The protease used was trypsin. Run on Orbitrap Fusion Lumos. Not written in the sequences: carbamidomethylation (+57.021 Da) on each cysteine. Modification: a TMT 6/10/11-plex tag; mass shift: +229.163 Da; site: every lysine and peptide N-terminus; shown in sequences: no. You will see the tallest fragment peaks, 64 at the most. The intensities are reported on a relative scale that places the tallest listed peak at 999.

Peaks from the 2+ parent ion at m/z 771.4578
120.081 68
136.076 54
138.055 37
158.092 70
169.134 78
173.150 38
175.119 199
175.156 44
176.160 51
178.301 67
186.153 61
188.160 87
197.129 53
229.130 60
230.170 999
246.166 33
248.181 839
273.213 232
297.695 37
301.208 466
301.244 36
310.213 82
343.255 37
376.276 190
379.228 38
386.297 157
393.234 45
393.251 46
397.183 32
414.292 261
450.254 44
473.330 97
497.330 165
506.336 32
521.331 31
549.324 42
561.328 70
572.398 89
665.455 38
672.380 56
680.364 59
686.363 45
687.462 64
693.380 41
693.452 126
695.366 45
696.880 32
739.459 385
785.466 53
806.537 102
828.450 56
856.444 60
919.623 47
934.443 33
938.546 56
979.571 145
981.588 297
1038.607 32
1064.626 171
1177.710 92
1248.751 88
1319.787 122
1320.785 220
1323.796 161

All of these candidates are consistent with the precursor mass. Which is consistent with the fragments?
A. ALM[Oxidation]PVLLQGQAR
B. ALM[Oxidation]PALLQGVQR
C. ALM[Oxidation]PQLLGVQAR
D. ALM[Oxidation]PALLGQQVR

A

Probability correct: 99%
Assignments: y1 at 175.119, y6 at 672.380, y7 at 785.466, y7++ at 393.234, y9 at 981.588, b1 at 301.208, b2 at 414.292, b3 at 561.328, y1-NH3 at 158.092, y2-NH3 at 229.130, y10-CH4SO at 1064.626, y11-CH4SO at 1177.710, b3-CH4SO at 497.330, b5-CH4SO at 693.452, b6-CH4SO at 806.537, b7-CH4SO at 919.623, a1 at 273.213, a2 at 386.297, precursor-CH4SO++ at 739.459, internal-PVL at 310.213, whole tag at 230.170